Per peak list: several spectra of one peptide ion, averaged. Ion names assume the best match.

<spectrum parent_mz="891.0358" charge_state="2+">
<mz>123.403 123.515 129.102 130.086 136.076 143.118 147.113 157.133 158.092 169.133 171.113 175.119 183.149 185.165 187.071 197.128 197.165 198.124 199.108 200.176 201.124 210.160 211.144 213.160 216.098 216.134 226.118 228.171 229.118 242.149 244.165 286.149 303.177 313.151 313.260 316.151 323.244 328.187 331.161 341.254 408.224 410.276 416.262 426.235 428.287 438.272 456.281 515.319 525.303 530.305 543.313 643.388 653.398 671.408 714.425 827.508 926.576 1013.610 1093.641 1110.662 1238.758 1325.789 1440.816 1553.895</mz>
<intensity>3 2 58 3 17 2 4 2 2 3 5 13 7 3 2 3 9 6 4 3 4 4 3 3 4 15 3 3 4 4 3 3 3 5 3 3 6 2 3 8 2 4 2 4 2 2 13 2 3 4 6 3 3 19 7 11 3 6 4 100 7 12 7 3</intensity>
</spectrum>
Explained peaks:
m/z 175.12: y1 +R
m/z 303.18: y2 +Q
m/z 416.26: y3 +I
m/z 530.31: y4 +N
m/z 643.39: y5 +L
m/z 714.43: y6 +A
m/z 827.51: y7 +L
m/z 926.58: y8 +V
m/z 1013.61: y9 +S
m/z 1110.66: y10 +P
m/z 1238.76: y11 +K
m/z 1325.79: y12 +S
m/z 1440.82: y13 +D
m/z 1553.90: y14 +L
m/z 228.17: b2 +KV
m/z 341.25: b3 +L
m/z 456.28: b4 +D
m/z 543.31: b5 +S
m/z 671.41: b6 +K
m/z 158.09: y1-17
m/z 286.15: y2-17
m/z 1093.64: y10-17
m/z 210.16: b2-18
m/z 211.14: b2-17
m/z 323.24: b3-18
m/z 438.27: b4-18
m/z 525.30: b5-18
m/z 653.40: b6-18
m/z 200.18: a2
m/z 313.26: a3
m/z 428.29: a4
m/z 515.32: a5
m/z 185.17: internal-VL-28
m/z 198.12: internal-SK-18
m/z 201.12: internal-LD-28
m/z 213.16: internal-VL
m/z 216.13: internal-SK
m/z 229.12: internal-LD
m/z 242.15: internal-IQ
m/z 313.15: internal-DSK-18
m/z 316.15: internal-LDS
m/z 328.19: internal-VLD
m/z 331.16: internal-DSK
What it could be:
- KVLDSKPSVLALNIQR, 99%
PTMs: none
Chemical formula: C79H141N23O23
Matched intensity: 69%
Bond coverage: 14 of 15
Source protein: Periplasmic serine endoprotease DegP (degP, P0C0V0)
Order taken from the database: K1-V2

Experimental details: This sample is of Escherichia coli origin. The method of fragmentation was HCD.